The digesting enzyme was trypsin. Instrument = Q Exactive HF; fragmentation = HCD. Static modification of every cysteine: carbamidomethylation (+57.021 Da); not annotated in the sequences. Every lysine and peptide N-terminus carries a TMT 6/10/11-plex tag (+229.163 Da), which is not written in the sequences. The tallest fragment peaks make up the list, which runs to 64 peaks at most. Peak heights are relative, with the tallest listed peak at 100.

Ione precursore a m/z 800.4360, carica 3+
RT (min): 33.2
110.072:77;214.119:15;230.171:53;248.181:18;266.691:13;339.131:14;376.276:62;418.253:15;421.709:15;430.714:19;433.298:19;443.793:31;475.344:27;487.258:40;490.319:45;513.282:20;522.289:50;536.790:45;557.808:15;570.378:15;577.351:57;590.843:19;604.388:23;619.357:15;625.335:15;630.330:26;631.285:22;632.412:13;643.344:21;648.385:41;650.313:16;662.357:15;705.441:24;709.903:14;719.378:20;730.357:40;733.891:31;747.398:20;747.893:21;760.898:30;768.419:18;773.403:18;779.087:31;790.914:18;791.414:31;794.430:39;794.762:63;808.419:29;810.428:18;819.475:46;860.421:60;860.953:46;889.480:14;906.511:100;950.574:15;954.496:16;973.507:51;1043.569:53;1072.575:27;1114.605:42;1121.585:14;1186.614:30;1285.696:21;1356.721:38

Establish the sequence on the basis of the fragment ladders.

A neutral mass of 2398.286 Da follows from the precursor at m/z 800.4360 with charge 3+.

In the y series, reading runs from the C-terminus and begins at water plus a proton (19.018):
y1 376.276: +357.258 = K(+229.16)
y2 475.344: +99.068 = V
y3 604.388: +129.044 = E
y4 705.441: +101.053 = T
y5 819.475: +114.034 = N
y6 906.511: +87.036 = S
y7 1043.569: +137.058 = H
y8 1114.605: +71.036 = A
Delta mass, final y ion to intact peptide (MH+): 1284.69 = an unread stretch

Series: b; read from: N-terminus; start: a proton (1.007):
b2 418.253: +417.246 = a mass that would fit S + T, after taking off the terminal +229.16
b4 630.330: +212.077 = a mass that would fit D + P
b6 860.421: +230.091 = a mass that would fit E + T, or M + V
b7 973.507: +113.086 = L/I
b8 1072.575: +99.068 = V
b9 1186.614: +114.039 = N
b10 1285.696: +99.082 = V
b11 1356.721: +71.025 = A

These steps get as far as [417.246 Da][212.077 Da][230.091 Da]LVNVAHSNTEVK, leaving the gaps open. L = Leu or Ile.

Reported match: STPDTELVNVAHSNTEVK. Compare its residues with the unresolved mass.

(+229.16)-ST accounts for the 417.246 gap (calc. 417.243).
PD accounts for the 212.077 gap (calc. 212.080).
TE accounts for the 230.091 gap (calc. 230.090).
The whole peptide comes to 2398.275 Da, against 2398.286 measured.

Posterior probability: 0.99
Marked peaks: imm. H 110.072, VN internal 214.119, whole tag 230.171, y1 376.276, b2 418.253, y2 475.344, y7-H2O(2+) 513.282, y7(2+) 522.289, y8(2+) 557.808, y3 604.388, b4 630.330, y4 705.441, b12(2+) 747.398, b12(2+) isotope 747.893, b13(2+) 790.914, b13(2+) isotope 791.414, prec-H2O(3+) 794.430, prec-NH3(3+) 794.762, y5 819.475, b6 860.421, y6-NH3 889.480, y6 906.511, b7 973.507, y7 1043.569, b8 1072.575, y8 1114.605, b9 1186.614, b10 1285.696, b11 1356.721